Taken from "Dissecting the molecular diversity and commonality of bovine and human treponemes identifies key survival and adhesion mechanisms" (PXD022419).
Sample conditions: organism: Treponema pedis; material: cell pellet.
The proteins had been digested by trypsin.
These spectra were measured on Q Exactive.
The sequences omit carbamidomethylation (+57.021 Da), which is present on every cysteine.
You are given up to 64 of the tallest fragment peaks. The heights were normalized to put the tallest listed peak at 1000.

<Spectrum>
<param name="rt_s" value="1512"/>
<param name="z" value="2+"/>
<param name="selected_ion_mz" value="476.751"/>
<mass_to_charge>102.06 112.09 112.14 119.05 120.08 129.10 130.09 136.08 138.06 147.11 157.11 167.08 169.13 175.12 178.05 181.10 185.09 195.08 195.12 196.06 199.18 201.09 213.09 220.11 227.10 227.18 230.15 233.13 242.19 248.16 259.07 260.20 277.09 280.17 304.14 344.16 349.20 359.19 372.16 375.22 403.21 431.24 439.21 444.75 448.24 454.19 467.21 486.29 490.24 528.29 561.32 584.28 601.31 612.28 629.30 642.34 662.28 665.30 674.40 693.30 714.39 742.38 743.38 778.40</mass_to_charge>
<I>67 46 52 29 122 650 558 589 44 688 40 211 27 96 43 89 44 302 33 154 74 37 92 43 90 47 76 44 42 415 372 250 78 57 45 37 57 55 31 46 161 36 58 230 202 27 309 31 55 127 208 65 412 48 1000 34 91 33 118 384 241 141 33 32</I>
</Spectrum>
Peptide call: RM(+15.99)YPELK (confidence 0.95)
Modified residues: oxidation on M2; Formula: C42H69N11O12S; Share of listed intensity explained: 53%; Observed mass: 951.487 Da; Stretches of unproven order: R1-M2, P4-E5
Annotated peaks: 102.06 = Imm-E, 112.09 = Imm-R-17, 129.10 = y1-18, 130.09 = y1-17, 136.08 = Imm-Y, 147.11 = y1, 242.19 = y2-18, 260.20 = y2, 304.14 = b2, 403.21 = b3-64, 439.21 = a3, 444.75 = precursor-64(2+), 467.21 = b3, 486.29 = y4, 629.30 = b5-64, 665.30 = a5, 693.30 = b5, 742.38 = b6-64